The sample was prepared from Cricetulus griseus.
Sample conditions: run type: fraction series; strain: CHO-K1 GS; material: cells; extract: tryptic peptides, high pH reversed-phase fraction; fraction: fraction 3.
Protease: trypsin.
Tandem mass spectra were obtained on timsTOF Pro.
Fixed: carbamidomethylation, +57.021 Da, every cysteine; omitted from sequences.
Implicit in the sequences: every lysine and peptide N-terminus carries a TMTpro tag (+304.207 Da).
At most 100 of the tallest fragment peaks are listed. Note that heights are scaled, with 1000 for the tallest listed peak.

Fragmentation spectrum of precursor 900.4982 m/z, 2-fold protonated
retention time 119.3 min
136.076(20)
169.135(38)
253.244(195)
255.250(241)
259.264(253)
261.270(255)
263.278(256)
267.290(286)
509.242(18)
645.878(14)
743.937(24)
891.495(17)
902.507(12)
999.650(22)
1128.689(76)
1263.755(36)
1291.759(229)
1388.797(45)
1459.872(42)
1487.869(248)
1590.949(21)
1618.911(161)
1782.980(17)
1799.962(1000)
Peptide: YKVEYPVMY
Confidence: firm
PTMs: only the fixed ones
Calculated mass: 1798.9825 Da
Share of listed intensity explained: 26%
Backbone bonds with an ion: 6 of 8
Protein's organism: Cricetulus griseus
Residues the ladder does not order: Y1-V3
Marked peaks:
136.076,Imm-Y
509.242,y4
891.495,precursor-H2O++
999.650,b3
1128.689,b4
1263.755,a5
1291.759,b5
1388.797,b6
1459.872,a7
1487.869,b7
1618.911,b8